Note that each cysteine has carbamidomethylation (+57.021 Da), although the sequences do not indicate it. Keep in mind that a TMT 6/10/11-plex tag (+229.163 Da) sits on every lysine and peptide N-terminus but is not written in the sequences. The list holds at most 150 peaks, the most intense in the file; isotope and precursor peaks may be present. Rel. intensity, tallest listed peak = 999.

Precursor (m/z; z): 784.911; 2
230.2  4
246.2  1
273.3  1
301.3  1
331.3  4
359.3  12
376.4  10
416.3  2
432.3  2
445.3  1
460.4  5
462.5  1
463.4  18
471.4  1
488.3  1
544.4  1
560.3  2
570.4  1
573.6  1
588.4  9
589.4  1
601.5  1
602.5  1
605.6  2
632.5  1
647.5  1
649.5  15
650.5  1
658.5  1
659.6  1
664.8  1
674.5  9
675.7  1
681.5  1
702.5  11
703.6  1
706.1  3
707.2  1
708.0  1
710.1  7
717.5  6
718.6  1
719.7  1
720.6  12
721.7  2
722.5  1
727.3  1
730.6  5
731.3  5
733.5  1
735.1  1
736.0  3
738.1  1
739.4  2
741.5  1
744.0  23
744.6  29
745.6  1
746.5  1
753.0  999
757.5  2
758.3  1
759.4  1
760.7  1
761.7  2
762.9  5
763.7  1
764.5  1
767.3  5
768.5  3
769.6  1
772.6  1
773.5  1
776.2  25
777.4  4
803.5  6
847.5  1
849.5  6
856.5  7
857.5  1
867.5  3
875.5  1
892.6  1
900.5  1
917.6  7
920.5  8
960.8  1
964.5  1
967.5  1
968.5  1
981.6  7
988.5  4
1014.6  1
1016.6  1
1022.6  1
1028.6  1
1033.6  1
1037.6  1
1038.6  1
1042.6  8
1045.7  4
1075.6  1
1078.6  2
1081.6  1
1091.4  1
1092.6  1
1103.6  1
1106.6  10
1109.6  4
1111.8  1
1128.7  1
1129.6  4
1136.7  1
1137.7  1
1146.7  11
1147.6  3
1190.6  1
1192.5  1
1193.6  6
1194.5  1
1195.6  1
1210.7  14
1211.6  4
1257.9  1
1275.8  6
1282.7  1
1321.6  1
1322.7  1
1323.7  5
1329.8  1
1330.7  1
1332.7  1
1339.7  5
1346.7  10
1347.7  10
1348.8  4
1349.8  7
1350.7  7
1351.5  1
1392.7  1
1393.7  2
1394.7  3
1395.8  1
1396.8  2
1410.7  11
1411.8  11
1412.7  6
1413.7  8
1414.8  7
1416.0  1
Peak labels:
mz,ion
776.2,precursor-H2O^2
Peptide call: ETQNM(+15.99)AWSK
Chance of being right: 90%
Other contenders: -
Modified residues: oxidation on M5 | Matched intensity: 2% | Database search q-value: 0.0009 | Order not fixed by the main ion series: E1-K9

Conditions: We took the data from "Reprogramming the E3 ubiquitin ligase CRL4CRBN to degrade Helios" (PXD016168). The sample analysed here came from Homo sapiens. The sample: run type: fraction series; strain: Jurkat; material: cells; health: T-cell acute lymphoblastic leukemia cell line; time: 4 hours; tmt channels: vehicle (DMSO) x3, ALV1 1 µM, ALV2 1 µM; fraction: 22. The enzyme used for digestion was trypsin. The measurements used Orbitrap Fusion Lumos as the mass spectrometer and CID for fragmentation. Expect fragment mass errors of up to 0.5 m/z.